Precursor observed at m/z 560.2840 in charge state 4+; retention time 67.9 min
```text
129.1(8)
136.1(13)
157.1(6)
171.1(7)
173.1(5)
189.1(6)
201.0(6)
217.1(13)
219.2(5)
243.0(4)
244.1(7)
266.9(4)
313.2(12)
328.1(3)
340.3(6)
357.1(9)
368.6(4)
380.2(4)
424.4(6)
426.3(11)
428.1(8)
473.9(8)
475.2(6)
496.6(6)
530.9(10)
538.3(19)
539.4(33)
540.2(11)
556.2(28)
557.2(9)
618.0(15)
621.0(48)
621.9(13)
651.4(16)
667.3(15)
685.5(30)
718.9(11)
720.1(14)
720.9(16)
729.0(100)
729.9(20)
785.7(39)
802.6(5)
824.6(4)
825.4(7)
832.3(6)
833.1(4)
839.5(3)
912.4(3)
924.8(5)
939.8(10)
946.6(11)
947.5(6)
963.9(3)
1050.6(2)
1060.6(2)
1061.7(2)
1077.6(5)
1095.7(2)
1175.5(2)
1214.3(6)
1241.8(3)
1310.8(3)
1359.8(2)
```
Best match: QALQDLLSEYMNNTGRKEK (confidence 99%)
Modifications: none; Chemical formula: C94H156N28O33S; Monoisotopic mass: 2237.1110 Da; Mass error: -1.8 ppm; Explained intensity: 52%; Cleavages seen: 8 of 18; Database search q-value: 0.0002; Source protein: Catenin alpha-2 (Ctnna2, Q61301); Taxon: Mus musculus; Order taken from the database: Q1-L3, Q4-L6, N13-K19
Matched peaks:
- 129.1: y1-H2O
- 136.1: imm. Y
- 313.2: b3
- 473.9: y8++
- 538.3: b5-H2O
- 539.4: y9++
- 621.0: y10++
- 651.4: b6-H2O
- 685.5: y11++
- 720.1: y12-H2O++
- 729.0: y12++
- 785.7: y13++
- 802.6: b14-H2O++
- 832.3: y7
- 946.6: y8
- 947.5: y8 isotope
- 1077.6: y9

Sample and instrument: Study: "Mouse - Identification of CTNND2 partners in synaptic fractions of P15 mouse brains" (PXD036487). The specimen is from Mus musculus. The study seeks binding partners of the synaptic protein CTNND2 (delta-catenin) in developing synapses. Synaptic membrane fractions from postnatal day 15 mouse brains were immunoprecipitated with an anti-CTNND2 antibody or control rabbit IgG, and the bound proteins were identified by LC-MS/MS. Conditions of this sample: strain: Swiss; material: brain synaptic membrane fraction; time: postnatal day 15. For digestion, trypsin was used. Acquired on Orbitrap Fusion with HCD. Fragment masses are of low resolution, good to about 0.5 m/z.